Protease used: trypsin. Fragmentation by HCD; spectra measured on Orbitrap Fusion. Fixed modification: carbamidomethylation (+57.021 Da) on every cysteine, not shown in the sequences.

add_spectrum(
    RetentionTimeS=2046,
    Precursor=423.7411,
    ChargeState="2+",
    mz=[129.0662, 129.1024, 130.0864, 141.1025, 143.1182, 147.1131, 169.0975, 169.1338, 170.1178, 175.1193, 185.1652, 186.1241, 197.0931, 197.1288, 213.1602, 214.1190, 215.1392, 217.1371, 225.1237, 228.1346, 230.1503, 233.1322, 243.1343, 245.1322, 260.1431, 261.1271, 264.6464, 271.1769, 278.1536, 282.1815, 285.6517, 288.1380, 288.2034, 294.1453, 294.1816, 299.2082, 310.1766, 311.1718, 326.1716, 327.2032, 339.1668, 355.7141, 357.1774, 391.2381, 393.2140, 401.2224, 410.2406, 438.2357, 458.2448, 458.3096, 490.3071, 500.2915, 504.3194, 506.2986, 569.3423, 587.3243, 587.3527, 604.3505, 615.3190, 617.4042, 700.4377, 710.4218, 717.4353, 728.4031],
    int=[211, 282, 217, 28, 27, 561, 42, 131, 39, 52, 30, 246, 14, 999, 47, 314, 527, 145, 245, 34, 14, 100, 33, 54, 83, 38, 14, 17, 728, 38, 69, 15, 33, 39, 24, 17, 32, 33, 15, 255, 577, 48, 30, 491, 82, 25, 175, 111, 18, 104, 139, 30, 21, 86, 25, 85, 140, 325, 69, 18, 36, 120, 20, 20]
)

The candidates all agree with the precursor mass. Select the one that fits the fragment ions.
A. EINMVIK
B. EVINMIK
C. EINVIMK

Best fit: C
How many b and y ions match? 6 for A, 3 for B and 8 for C.

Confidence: 99%
Identified fragments:
y(1)-H2O 129.1024
y(1)-NH3 130.0864
y(1) 147.1131
VI-CO internal 185.1652
NV-CO internal 186.1241
VI internal 213.1602
NV internal 214.1190
a(2) 215.1392
IM-CO internal 217.1371
b(2)-H2O 225.1237
IN internal 228.1346
b(2) 243.1343
IM internal 245.1322
y(2)-H2O 260.1431
y(2)-NH3 261.1271
y(2) 278.1536
INV internal 327.2032
b(3)-H2O 339.1668
b(3) 357.1774
y(3) 391.2381
b(4)-H2O 438.2357
NVIM internal 458.2448
y(4) 490.3071
y(5)-NH3 587.3243
y(5) 604.3505
y(6) 717.4353